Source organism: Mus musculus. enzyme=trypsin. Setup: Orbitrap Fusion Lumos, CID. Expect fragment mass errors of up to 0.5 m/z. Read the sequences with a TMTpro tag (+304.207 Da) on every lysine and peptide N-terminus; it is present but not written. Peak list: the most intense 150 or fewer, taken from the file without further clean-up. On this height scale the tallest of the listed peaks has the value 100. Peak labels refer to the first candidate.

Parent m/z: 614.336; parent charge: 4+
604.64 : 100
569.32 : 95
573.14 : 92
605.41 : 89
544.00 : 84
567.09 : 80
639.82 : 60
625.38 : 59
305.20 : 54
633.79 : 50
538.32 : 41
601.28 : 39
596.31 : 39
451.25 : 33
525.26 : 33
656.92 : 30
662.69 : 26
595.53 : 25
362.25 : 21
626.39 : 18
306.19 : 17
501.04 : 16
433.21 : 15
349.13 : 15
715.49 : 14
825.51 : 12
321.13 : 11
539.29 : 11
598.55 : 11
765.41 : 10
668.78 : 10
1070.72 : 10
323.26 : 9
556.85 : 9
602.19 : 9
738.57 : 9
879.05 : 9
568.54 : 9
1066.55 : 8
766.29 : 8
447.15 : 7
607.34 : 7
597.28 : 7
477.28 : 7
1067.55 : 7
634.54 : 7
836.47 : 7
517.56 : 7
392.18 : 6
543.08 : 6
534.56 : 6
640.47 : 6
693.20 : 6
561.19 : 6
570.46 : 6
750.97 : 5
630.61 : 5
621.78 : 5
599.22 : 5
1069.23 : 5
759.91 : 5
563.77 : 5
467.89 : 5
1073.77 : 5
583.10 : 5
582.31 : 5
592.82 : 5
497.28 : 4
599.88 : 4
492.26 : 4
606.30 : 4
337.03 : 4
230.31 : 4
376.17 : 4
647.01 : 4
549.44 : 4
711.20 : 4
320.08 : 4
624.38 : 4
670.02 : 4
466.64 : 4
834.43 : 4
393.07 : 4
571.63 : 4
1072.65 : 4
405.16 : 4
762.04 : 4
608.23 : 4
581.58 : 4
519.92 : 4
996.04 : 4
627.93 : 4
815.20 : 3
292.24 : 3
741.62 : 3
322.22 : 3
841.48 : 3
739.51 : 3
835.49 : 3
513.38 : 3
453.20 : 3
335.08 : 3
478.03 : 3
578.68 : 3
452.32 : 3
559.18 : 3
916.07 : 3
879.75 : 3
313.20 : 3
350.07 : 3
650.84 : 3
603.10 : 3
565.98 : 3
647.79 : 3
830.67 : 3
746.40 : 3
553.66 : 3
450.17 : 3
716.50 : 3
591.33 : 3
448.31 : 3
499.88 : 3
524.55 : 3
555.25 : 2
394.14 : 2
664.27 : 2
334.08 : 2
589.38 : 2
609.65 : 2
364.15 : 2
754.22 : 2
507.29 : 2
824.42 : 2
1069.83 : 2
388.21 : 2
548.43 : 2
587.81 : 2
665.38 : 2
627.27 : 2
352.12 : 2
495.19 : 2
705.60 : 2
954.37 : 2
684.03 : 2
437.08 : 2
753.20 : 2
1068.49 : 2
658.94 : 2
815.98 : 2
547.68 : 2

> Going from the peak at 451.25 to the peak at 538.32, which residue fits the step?
They sit 87.07 apart, and that matches serine (S) (residue mass 87.03).

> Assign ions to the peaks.
451.25 y1 +K
538.32 y2 +S
625.38 y3 +S
825.51 y5 +SL
879.05 y14++
376.17 b1 +A
447.15 b2 +A
601.28 b4 +PG
715.49 b12++
501.04 b13+++ +A
544.00 b14+++ +E
573.14 b15+++ +S
639.82 b17+++ +LS
668.78 b18+++ +S
433.21 y1-H2O
448.31 b2 13C
452.32 y1 13C
539.29 y2 13C
602.19 b4 13C
626.39 y3 13C

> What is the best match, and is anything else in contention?
AAPGPPHTSTAHAESLSSK, very high

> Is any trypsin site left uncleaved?
No.

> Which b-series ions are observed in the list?
b1, b2, b4, b12, b13, b14, b15, b17 and b18.

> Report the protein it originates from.
Asnsd1 upstream reading frame (Asdurf, A0A494BB10), residues 12 to 30; it is shared, with other genes numbering 1.

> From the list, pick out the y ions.
y1, y2, y3, y5 and y14.